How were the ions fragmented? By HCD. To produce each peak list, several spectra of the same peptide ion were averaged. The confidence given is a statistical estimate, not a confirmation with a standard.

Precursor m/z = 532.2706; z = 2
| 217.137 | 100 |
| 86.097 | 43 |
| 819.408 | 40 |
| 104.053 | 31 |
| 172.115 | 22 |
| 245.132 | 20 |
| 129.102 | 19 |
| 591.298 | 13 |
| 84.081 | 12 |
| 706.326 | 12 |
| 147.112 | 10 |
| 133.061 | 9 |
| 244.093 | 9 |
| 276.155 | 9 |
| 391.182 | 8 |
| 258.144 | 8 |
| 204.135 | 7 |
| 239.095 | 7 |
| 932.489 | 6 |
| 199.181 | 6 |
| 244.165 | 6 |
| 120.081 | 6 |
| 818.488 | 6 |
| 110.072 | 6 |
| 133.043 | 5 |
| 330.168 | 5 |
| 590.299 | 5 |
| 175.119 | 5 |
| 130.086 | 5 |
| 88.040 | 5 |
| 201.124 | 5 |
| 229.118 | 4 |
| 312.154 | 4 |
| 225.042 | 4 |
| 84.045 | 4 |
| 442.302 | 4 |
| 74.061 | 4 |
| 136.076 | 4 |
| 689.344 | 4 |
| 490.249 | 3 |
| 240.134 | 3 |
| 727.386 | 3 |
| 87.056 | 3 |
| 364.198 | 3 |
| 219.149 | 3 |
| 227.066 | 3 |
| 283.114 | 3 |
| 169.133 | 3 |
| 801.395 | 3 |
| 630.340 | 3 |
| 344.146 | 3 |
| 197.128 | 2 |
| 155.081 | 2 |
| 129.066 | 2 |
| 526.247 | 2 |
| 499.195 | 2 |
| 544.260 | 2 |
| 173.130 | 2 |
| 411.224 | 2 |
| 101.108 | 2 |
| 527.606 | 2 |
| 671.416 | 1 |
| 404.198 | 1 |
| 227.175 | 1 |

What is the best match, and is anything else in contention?
MILDTVDEK [0.99]

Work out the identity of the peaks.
[(217.137, "a2"), (86.097, "imm. L/I"), (819.408, "y7"), (104.053, "imm. M"), (245.132, "b2"), (129.102, "y1-H2O"), (591.298, "y5"), (84.081, "imm. K-NH3"), (706.326, "y6"), (147.112, "y1"), (276.155, "y2"), (391.182, "y3"), (258.144, "y2-H2O"), (932.489, "y8"), (199.181, "IL-CO internal"), (330.168, "LDT internal"), (130.086, "y1-NH3"), (88.040, "imm. D"), (201.124, "TV internal"), (229.118, "LD internal"), (312.154, "LDT-H2O internal"), (84.045, "imm. E-H2O"), (74.061, "imm. T"), (490.249, "y4"), (801.395, "y7-H2O"), (344.146, "VDE internal"), (173.130, "TV-CO internal"), (101.108, "imm. K"), (227.175, "IL internal")]

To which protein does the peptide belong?
Probable galactarate/D-glucarate transporter GarP (garP, P0AA80), residues 1 to 9.

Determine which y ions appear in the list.
y1, y2, y3, y4, y5, y6, y7 and y8.

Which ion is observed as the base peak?
m/z 217.137 is a2: the first 2 residues (MI), charge 1+, minus CO.